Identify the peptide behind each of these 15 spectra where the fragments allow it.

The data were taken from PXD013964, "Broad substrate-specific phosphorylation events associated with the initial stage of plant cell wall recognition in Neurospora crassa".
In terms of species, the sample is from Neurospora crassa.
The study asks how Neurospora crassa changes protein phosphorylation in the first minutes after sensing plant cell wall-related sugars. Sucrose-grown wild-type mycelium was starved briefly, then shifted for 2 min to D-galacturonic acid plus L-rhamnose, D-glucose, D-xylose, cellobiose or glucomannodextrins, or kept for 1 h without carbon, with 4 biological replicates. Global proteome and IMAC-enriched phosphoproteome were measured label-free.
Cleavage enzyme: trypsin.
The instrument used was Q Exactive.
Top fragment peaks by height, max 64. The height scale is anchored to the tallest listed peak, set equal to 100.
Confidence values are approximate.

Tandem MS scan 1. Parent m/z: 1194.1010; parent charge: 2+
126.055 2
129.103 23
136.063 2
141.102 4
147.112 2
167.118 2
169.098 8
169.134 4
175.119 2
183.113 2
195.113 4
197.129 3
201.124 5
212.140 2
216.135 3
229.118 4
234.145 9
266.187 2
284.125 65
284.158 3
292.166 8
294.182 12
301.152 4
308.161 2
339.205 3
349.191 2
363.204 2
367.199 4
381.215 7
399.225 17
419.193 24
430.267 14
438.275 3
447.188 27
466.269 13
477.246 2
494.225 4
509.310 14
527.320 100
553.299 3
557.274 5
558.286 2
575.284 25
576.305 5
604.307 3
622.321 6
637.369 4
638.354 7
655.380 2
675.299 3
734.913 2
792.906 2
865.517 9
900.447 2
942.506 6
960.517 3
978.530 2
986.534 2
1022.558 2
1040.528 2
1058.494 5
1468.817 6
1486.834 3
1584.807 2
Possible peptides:
#1 EVPADYKPPTAVSS[+79.9663]PIQPPVSK | 45%
#2 EVPADYKPPTAVS[+79.9663]SPIQPPVSK | 25%
#3 EVPADYKPPT[+79.9663]AVSSPIQPPVSK | 20%
Localization is not certain.
Annotated peaks (first sequence): 147.112 is y(1) | 234.145 is y(2) | 430.267 is y(4) | 527.320 is y(5) | 655.380 is y(6) | 865.517 is y(8) | 1584.807 is y(15) | 792.906 is y(15)++ | 229.118 is b(2) | 675.299 is b(6) | 900.447 is b(8) | 129.103 is y(1)-H2O | 216.135 is y(2)-H2O | 509.310 is y(5)-H2O | 637.369 is y(6)-H2O | 638.354 is y(6)-NH3 | 1486.834 is y(15)-H3PO4 | 308.161 is b(3)-H2O | 494.225 is b(5)-H2O | 201.124 is a(2) | 284.125 is internal PAD | 294.182 is internal PPV | 339.205 is internal PIQ | 367.199 is internal PPTA | 381.215 is internal PPVS | 447.188 is internal PADY | 466.269 is internal PPTAV | 553.299 is internal PPTAVS | 575.284 is internal PADYK

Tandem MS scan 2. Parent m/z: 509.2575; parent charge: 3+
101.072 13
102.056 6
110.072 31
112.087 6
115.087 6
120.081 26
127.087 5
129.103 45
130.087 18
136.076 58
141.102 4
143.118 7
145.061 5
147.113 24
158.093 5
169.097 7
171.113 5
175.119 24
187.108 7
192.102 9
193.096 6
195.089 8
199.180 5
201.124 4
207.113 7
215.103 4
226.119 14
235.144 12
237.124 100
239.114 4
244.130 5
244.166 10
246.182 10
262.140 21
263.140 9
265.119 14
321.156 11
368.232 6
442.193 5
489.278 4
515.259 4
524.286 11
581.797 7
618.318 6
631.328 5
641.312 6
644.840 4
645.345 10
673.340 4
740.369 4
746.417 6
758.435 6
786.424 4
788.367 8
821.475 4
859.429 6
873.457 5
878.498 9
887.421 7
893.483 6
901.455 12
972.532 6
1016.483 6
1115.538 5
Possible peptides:
#1 TYVDGSRPQFIDK | 90%
Error: -4.3 ppm
Annotated peaks: 147.113 is y(1) | 262.140 is y(2) | 524.286 is y(9)++ | 581.797 is y(10)++ | 631.328 is y(11)++ | 265.119 is b(2) | 129.103 is y(1)-H2O | 130.087 is y(1)-NH3 | 244.130 is y(2)-H2O | 972.532 is y(8)-H2O | 237.124 is a(2) | 145.061 is internal GS | 187.108 is internal VD-CO | 215.103 is internal VD | 226.119 is internal PQ | 235.144 is internal YV-CO | 263.140 is internal YV | 101.072 is Imm-Q | 112.087 is Imm-R-NH3 | 120.081 is Imm-F | 136.076 is Imm-Y

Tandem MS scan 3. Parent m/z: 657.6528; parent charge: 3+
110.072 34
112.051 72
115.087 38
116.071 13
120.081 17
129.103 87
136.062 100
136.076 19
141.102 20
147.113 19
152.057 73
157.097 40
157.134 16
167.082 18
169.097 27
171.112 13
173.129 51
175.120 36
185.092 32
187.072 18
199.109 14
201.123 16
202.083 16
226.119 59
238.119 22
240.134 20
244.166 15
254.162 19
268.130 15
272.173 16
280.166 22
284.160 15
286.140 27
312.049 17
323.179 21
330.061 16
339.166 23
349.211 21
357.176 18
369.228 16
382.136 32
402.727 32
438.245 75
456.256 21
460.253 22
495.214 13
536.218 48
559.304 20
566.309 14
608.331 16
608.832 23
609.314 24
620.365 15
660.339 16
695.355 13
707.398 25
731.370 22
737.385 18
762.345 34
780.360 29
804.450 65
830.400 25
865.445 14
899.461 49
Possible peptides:
#1 GVS[+79.9663]PTPSATSTTPSATVTTK | 40%
#2 GVSPTPSATS[+79.9663]TTPSATVTTK | 15%
#3 GVSPTPSATSTT[+79.9663]PSATVTTK | 10%
#4 GVSPT[+79.9663]PSATSTTPSATVTTK | 5%
Localization is not certain.
Annotated peaks (first sequence): 147.113 is y(1) | 349.211 is y(3) | 620.365 is y(6) | 707.398 is y(7) | 804.450 is y(8) | 402.727 is y(8)++ | 157.097 is b(2) | 116.071 is y(2)-NH3++ | 226.119 is b(3)-H3PO4 | 129.103 is a(2) | 268.130 is internal TPS-H2O | 286.140 is internal TPS | 357.176 is internal TPSA

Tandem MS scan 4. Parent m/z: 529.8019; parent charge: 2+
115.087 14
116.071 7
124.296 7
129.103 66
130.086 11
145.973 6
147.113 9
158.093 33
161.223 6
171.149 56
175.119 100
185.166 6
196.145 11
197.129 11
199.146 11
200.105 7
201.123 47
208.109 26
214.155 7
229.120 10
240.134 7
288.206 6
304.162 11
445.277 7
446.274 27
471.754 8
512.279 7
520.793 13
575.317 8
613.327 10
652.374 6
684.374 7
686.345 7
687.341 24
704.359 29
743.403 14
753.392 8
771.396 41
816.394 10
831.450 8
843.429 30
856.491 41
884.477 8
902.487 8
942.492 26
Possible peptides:
#1 VVREEASLR | 99%
Error: +1.2 ppm
Annotated peaks: 175.119 is y(1) | 288.206 is y(2) | 446.274 is y(4) | 575.317 is y(5) | 704.359 is y(6) | 199.146 is b(2) | 613.327 is b(5) | 684.374 is b(6) | 771.396 is b(7) | 884.477 is b(8) | 158.093 is y(1)-NH3 | 686.345 is y(6)-H2O | 687.341 is y(6)-NH3 | 843.429 is y(7)-NH3 | 942.492 is y(8)-NH3 | 471.754 is y(8)-NH3++ | 753.392 is b(7)-H2O | 171.149 is a(2) | 743.403 is a(7) | 856.491 is a(8) | 520.793 is prec-H2O++ | 201.123 is internal SL

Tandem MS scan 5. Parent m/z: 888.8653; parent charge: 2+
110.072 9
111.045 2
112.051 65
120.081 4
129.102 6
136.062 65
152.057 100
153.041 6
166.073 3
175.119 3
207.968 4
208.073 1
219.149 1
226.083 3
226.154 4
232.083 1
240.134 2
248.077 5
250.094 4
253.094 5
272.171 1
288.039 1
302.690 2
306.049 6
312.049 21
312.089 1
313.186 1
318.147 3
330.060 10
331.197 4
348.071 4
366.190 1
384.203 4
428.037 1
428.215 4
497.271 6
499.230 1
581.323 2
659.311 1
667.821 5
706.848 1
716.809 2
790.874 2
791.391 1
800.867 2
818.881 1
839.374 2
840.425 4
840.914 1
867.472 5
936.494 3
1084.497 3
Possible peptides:
#1 FVHDS[+79.9663]SEKATPS[+79.9663]PSK | 40%
#2 FVHDSSEKAT[+79.9663]PS[+79.9663]PSK | 30%
#3 FVHDSS[+79.9663]EKATPS[+79.9663]PSK | 15%
Localization is not certain.
Annotated peaks (first sequence): 331.197 is y(3) | 384.203 is b(3) | 499.230 is b(4) | 129.102 is y(1)-H2O | 313.186 is y(3)-H2O | 497.271 is y(5)-H3PO4 | 716.809 is y(13)-H3PO4++ | 366.190 is b(3)-H2O | 1084.497 is b(10)-H3PO4 | 219.149 is a(2) | 110.072 is Imm-H | 120.081 is Imm-F

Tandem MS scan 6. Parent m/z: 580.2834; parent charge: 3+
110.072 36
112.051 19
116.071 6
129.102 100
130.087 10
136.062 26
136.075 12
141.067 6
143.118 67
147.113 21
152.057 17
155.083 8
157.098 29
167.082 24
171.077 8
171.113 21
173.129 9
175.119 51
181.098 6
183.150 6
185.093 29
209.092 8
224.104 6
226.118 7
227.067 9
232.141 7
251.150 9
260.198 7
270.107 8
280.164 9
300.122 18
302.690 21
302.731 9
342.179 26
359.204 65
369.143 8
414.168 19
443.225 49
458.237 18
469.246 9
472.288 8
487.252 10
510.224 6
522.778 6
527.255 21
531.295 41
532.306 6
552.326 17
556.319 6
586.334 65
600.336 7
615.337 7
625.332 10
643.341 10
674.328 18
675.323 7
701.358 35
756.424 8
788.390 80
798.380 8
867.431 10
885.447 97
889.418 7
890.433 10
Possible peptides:
#1 GVKS[+79.9663]TTSIPSDNLPSR | 30%
#2 GVKSTTS[+79.9663]IPSDNLPSR | 25%
#3 GVKST[+79.9663]TSIPSDNLPSR | 20%
#4 GVKSTT[+79.9663]SIPSDNLPSR | 20%
Localization is not certain.
Annotated peaks (first sequence): 175.119 is y(1) | 359.204 is y(3) | 472.288 is y(4) | 586.334 is y(5) | 701.358 is y(6) | 788.390 is y(7) | 885.447 is y(8) | 443.225 is y(8)++ | 157.098 is b(2) | 342.179 is y(3)-NH3 | 867.431 is y(8)-H2O | 643.341 is b(7)-H3PO4 | 756.424 is b(8)-H3PO4 | 129.102 is a(2) | 167.082 is internal PS-H2O | 185.093 is internal PS

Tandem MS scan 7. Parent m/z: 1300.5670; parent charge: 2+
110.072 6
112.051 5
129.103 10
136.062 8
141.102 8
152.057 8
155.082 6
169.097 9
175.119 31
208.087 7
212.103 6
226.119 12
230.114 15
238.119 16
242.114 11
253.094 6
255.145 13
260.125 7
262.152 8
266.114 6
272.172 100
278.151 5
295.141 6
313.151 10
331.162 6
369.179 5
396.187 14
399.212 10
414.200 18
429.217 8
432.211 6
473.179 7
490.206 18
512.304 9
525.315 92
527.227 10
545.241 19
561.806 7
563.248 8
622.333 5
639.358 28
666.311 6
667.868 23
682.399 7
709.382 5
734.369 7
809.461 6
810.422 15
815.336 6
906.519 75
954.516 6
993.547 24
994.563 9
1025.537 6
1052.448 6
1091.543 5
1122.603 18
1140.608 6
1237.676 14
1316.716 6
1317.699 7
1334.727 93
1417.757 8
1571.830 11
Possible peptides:
#1 TSAATMSS[+79.9663]NPGT[+79.9663]PPFSPGLNPGVPR | 60%
#2 TSAATMS[+79.9663]SNPGT[+79.9663]PPFSPGLNPGVPR | 40%
Localization is not certain.
Annotated peaks (first sequence): 175.119 is y(1) | 272.172 is y(2) | 525.315 is y(5) | 639.358 is y(6) | 809.461 is y(8) | 906.519 is y(9) | 993.547 is y(10) | 1140.608 is y(11) | 1237.676 is y(12) | 1334.727 is y(13) | 667.868 is y(13)++ | 260.125 is b(3) | 331.162 is b(4) | 432.211 is b(5) | 563.248 is b(6) | 255.145 is y(2)-NH3 | 622.333 is y(6)-NH3 | 1122.603 is y(11)-H2O | 1316.716 is y(13)-H2O | 1317.699 is y(13)-NH3 | 1417.757 is y(14)-H3PO4 | 709.382 is y(14)-H3PO4++ | 1571.830 is y(16)-H3PO4 | 242.114 is b(3)-H2O | 313.151 is b(4)-H2O | 414.200 is b(5)-H2O | 545.241 is b(6)-H2O | 155.082 is internal PG | 212.103 is internal NP | 230.114 is internal SAA | 429.217 is internal PPFS

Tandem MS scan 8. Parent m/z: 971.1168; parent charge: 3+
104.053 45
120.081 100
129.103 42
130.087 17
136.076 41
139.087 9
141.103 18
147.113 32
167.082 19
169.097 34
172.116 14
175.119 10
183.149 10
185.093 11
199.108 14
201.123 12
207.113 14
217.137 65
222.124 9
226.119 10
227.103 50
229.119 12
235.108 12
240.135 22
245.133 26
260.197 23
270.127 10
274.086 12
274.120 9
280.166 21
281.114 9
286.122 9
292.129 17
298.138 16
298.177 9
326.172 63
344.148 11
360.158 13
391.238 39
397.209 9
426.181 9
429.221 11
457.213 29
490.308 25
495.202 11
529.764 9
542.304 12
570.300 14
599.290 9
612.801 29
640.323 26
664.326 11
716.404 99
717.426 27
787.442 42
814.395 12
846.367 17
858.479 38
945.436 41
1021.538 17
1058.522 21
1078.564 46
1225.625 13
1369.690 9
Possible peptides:
#1 MLDNKDEVLTT[+79.9663]MAGSFGYAAPEVMLK | 55%
#2 MLDNKDEVLT[+79.9663]TMAGSFGYAAPEVMLK | 30%
#3 MLDNKDEVLTTMAGS[+79.9663]FGYAAPEVMLK | 10%
Localization is not certain.
Annotated peaks (first sequence): 147.113 is y(1) | 260.197 is y(2) | 391.238 is y(3) | 490.308 is y(4) | 716.404 is y(6) | 787.442 is y(7) | 858.479 is y(8) | 1021.538 is y(9) | 1078.564 is y(10) | 1225.625 is y(11) | 1369.690 is y(13) | 245.133 is b(2) | 360.158 is b(3) | 846.367 is b(7) | 945.436 is b(8) | 1058.522 is b(9) | 529.764 is b(9)++ | 129.103 is y(1)-H2O | 130.087 is y(1)-NH3 | 217.137 is a(2) | 141.103 is internal AP-CO | 169.097 is internal AP | 199.108 is internal PE-CO | 201.123 is internal LD-CO | 207.113 is internal SF-CO | 227.103 is internal PE | 229.119 is internal LD | 235.108 is internal SF | 240.135 is internal AAP | 274.120 is internal GSF-H2O | 292.129 is internal GSF | 298.138 is internal APE | 326.172 is internal PEV | 344.148 is internal DEV | 397.209 is internal APEV | 457.213 is internal PEVM | 570.300 is internal PEVML | 104.053 is Imm-M | 120.081 is Imm-F | 136.076 is Imm-Y

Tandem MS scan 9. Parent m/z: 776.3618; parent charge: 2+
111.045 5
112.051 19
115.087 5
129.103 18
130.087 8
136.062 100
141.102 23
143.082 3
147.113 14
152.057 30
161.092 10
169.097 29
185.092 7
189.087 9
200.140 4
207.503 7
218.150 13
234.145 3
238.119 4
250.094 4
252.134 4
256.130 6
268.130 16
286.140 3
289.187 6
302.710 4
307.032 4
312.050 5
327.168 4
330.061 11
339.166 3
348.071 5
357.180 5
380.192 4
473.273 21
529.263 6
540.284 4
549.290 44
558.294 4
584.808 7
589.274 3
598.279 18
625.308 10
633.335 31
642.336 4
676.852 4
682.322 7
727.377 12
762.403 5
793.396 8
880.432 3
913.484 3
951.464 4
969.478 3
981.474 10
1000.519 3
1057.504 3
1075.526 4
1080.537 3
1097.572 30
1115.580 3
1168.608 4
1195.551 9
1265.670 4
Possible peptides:
#1 TSPAPSSGRAS[+79.9663]PSAAK | 80%
#2 TSPAPSS[+79.9663]GRASPSAAK | 10%
#3 TSPAPS[+79.9663]SGRASPSAAK | 10%
Localization is not certain.
Annotated peaks (first sequence): 147.113 is y(1) | 218.150 is y(2) | 289.187 is y(3) | 473.273 is y(5) | 1195.551 is y(12) | 598.279 is y(12)++ | 682.322 is y(14)++ | 189.087 is b(2) | 286.140 is b(3) | 357.180 is b(4) | 129.103 is y(1)-H2O | 130.087 is y(1)-NH3 | 200.140 is y(2)-H2O | 913.484 is y(10)-H3PO4 | 1000.519 is y(11)-H3PO4 | 1097.572 is y(12)-H3PO4 | 549.290 is y(12)-H3PO4++ | 589.274 is y(12)-H2O++ | 1168.608 is y(13)-H3PO4 | 584.808 is y(13)-H3PO4++ | 1265.670 is y(14)-H3PO4 | 633.335 is y(14)-H3PO4++ | 676.852 is y(15)-H3PO4++ | 268.130 is b(3)-H2O | 339.166 is b(4)-H2O | 981.474 is b(11)-H3PO4 | 161.092 is a(2) | 727.377 is prec-H3PO4++ | 115.087 is internal AA-CO | 141.102 is internal PA-CO | 143.082 is internal AA | 169.097 is internal PA | 185.092 is internal SP | 238.119 is internal SPA-H2O | 256.130 is internal SPA | 327.168 is internal PSAA

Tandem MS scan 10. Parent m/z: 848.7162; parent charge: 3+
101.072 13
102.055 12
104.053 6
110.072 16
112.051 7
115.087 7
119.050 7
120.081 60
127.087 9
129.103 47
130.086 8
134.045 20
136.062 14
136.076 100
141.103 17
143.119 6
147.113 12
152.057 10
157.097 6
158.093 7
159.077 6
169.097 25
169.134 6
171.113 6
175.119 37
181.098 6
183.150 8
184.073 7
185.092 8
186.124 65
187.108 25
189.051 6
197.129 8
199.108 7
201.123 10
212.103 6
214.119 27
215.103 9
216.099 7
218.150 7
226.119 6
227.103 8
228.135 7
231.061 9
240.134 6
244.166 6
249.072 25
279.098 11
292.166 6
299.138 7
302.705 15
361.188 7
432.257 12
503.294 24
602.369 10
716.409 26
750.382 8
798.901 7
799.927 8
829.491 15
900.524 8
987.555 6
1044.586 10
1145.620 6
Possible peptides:
#1 NVFSSNHGGNSMS[+79.9663]TGSALNVAGSIR | 35%
#2 NVFSSNHGGNS[+79.9663]MSTGSALNVAGSIR | 25%
#3 NVFS[+79.9663]SNHGGNSMSTGSALNVAGSIR | 15%
#4 NVFSS[+79.9663]NHGGNSMSTGSALNVAGSIR | 15%
Localization is not certain.
Annotated peaks (first sequence): 175.119 is y(1) | 432.257 is y(4) | 503.294 is y(5) | 602.369 is y(6) | 716.409 is y(7) | 829.491 is y(8) | 900.524 is y(9) | 987.555 is y(10) | 1044.586 is y(11) | 1145.620 is y(12) | 214.119 is b(2) | 361.188 is b(3) | 158.093 is y(1)-NH3 | 186.124 is a(2) | 216.099 is internal GSA | 228.135 is internal VAG | 104.053 is Imm-M | 110.072 is Imm-H | 120.081 is Imm-F

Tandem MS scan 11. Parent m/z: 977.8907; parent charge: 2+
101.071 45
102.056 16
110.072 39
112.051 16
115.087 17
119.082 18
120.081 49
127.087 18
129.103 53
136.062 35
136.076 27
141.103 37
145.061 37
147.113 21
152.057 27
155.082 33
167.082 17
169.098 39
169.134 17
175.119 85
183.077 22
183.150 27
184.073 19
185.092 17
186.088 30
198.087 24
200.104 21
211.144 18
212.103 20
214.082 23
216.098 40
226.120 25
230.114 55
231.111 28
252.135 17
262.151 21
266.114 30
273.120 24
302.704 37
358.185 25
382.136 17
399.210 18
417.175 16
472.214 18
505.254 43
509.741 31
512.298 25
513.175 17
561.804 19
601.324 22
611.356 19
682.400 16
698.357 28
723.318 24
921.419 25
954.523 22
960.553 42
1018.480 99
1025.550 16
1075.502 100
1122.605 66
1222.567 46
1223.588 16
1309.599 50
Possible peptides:
#1 SGSQGMSFGPPTSMFNS[+79.9663]R | 90%
#2 SGSQGMSFGPPTS[+79.9663]MFNSR | 10%
Localization is not certain.
Error: -4.2 ppm
Annotated peaks (first sequence): 175.119 is y(1) | 145.061 is b(2) | 417.175 is b(5) | 358.185 is y(3)-H3PO4 | 505.254 is y(4)-H3PO4 | 723.318 is y(6)-H3PO4 | 921.419 is y(8)-H3PO4 | 1018.480 is y(9)-H3PO4 | 509.741 is y(9)-H3PO4++ | 1075.502 is y(10)-H3PO4 | 1222.567 is y(11)-H3PO4 | 1309.599 is y(12)-H3PO4 | 214.082 is b(3)-H2O | 252.135 is internal GPP | 273.120 is internal GSQ | 101.071 is Imm-Q | 120.081 is Imm-F

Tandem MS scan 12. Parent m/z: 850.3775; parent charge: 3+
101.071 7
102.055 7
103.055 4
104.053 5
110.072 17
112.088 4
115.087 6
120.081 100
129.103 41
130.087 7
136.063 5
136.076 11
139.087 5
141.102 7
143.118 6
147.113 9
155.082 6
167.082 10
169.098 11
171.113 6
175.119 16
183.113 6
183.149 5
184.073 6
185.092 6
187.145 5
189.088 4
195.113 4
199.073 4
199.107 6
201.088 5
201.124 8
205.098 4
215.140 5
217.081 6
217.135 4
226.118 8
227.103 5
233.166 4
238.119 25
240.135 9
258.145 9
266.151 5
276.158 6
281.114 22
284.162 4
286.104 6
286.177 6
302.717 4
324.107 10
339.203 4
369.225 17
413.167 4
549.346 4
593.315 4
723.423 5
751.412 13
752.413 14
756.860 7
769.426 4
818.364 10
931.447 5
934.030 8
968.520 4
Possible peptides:
#1 SES[+79.9663]PAEDLKPFAEHLAQNNDEK | 80%
#2 S[+79.9663]ESPAEDLKPFAEHLAQNNDEK | 5%
Localization is not certain.
Annotated peaks (first sequence): 147.113 is y(1) | 276.158 is y(2) | 818.364 is y(7) | 931.447 is y(8) | 756.860 is y(13)++ | 217.081 is b(2) | 129.103 is y(1)-H2O | 130.087 is y(1)-NH3 | 258.145 is y(2)-H2O | 199.073 is b(2)-H2O | 286.104 is b(3)-H3PO4 | 189.088 is a(2) | 413.167 is internal PAED | 101.071 is Imm-Q | 102.055 is Imm-E | 110.072 is Imm-H | 120.081 is Imm-F

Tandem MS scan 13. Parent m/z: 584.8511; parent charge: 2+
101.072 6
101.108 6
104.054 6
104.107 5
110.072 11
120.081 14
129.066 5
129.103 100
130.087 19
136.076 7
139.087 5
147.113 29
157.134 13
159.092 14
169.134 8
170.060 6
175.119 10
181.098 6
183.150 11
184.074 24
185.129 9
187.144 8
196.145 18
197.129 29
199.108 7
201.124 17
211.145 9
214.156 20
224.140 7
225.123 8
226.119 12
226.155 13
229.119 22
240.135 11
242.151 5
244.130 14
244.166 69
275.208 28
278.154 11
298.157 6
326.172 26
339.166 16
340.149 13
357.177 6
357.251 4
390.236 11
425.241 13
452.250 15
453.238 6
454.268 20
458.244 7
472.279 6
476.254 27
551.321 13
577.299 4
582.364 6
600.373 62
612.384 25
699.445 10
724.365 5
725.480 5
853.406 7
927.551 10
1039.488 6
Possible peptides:
#1 QLDLVPLDKK | 99%
Error: +1.1 ppm
Annotated peaks: 147.113 is y(1) | 275.208 is y(2) | 390.236 is y(3) | 600.373 is y(5) | 699.445 is y(6) | 927.551 is y(8) | 242.151 is b(2) | 357.177 is b(3) | 129.103 is y(1)-H2O | 130.087 is y(1)-NH3 | 582.364 is y(5)-H2O | 224.140 is b(2)-H2O | 225.123 is b(2)-NH3 | 339.166 is b(3)-H2O | 340.149 is b(3)-NH3 | 452.250 is b(4)-H2O | 453.238 is b(4)-NH3 | 551.321 is b(5)-H2O | 101.072 is a(1) | 214.156 is a(2) | 326.172 is internal PLD | 425.241 is internal DLVP | 454.268 is internal PLDK | 101.108 is Imm-K

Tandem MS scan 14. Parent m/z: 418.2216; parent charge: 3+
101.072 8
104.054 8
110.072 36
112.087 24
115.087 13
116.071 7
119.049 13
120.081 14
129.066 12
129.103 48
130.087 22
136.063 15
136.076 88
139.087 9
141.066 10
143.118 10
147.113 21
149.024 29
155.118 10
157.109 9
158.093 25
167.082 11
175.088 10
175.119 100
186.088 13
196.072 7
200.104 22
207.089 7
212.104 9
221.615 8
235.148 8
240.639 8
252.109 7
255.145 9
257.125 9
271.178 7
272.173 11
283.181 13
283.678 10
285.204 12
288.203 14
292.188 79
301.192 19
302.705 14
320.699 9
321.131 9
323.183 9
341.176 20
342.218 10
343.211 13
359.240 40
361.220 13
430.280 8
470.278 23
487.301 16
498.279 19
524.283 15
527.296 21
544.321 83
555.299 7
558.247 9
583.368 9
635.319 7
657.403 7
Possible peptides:
#1 RKS[+79.9663]SGLGQALR | 60%
#2 RKSS[+79.9663]GLGQALR | 40%
Localization is not certain.
Annotated peaks (first sequence): 175.119 is y(1) | 288.203 is y(2) | 359.240 is y(3) | 487.301 is y(4) | 544.321 is y(5) | 657.403 is y(6) | 285.204 is b(2) | 157.109 is y(1)-H2O | 158.093 is y(1)-NH3 | 271.178 is y(2)-NH3 | 527.296 is y(5)-NH3 | 498.279 is b(5)-H3PO4 | 257.125 is internal GQA | 101.072 is Imm-Q | 112.087 is Imm-R-NH3

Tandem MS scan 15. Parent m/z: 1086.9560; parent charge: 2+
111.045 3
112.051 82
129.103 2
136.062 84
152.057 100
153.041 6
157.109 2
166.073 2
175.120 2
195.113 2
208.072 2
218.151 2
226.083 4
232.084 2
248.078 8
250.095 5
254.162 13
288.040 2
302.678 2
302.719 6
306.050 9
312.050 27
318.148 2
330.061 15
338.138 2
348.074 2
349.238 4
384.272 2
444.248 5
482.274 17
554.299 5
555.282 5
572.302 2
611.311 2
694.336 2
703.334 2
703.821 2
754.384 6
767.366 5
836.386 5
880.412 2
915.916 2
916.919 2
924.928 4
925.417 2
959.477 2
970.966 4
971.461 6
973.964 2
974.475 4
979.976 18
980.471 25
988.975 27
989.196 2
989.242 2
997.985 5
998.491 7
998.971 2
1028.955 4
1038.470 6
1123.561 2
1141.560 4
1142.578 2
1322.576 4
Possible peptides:
#1 RPLDESS[+79.9663]S[+79.9663]PSRNDQPEAK | 45%
#2 RPLDES[+79.9663]SS[+79.9663]PSRNDQPEAK | 40%
Localization is not certain.
Annotated peaks (first sequence): 218.151 is y(2) | 444.248 is y(4) | 572.302 is y(5) | 1141.560 is y(10) | 254.162 is b(2) | 482.274 is b(4) | 611.311 is b(5) | 129.103 is y(1)-H2O | 554.299 is y(5)-H2O | 555.282 is y(5)-NH3 | 1123.561 is y(10)-H2O | 349.238 is b(3)-H2O | 767.366 is b(7)-H3PO4